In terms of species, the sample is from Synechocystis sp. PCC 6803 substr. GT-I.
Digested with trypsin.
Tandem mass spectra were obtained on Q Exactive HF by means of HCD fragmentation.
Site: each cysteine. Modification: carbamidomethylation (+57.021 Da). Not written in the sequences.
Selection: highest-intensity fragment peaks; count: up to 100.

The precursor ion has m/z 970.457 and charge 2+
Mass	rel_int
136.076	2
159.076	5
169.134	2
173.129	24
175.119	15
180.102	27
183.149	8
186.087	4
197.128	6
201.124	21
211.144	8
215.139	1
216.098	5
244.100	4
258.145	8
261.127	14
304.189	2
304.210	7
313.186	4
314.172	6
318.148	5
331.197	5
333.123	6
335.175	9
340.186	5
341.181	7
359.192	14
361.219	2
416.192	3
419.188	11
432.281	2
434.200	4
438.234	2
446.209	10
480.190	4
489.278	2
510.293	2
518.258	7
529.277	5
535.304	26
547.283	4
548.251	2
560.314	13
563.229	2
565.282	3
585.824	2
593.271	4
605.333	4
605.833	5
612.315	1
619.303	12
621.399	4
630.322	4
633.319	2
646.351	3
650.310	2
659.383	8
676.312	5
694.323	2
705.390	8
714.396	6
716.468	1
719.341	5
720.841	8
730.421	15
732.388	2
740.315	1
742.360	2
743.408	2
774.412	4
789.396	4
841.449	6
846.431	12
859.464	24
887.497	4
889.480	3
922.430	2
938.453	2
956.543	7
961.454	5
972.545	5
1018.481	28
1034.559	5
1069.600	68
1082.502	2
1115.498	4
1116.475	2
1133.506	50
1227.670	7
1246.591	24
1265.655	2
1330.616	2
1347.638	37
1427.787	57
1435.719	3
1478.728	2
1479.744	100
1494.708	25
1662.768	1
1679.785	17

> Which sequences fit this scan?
{"LM[+15.9949]GQFTIDGDNLTVDER": "99%"}

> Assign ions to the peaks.
175.119: y1
419.188: y3
518.258: y4
619.303: y5
732.388: y6
846.431: y7
961.454: y8
1018.481: y9
1133.506: y10
1246.591: y11
1347.638: y12
1494.708: y13
1679.785: y15
261.127: b2
318.148: b3
446.209: b4
593.271: b5
694.323: b6
922.430: b8
1115.498: y10-18
1116.475: y10-17
1330.616: y12-17
1662.768: y15-17
197.128: b2-64
529.277: b5-64
630.322: b6-64
676.312: b6-18
743.408: b7-64
789.396: b7-18
565.282: a5
938.453: p-64^2+
333.123: internal M[+15.9949]GQ
434.200: internal GQFT
480.190: internal M[+15.9949]GQF

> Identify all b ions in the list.
b2, b3, b4, b5, b6 and b8.

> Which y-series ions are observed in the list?
y1, y3, y4, y5, y6, y7, y8, y9, y10, y11, y12, y13 and y15.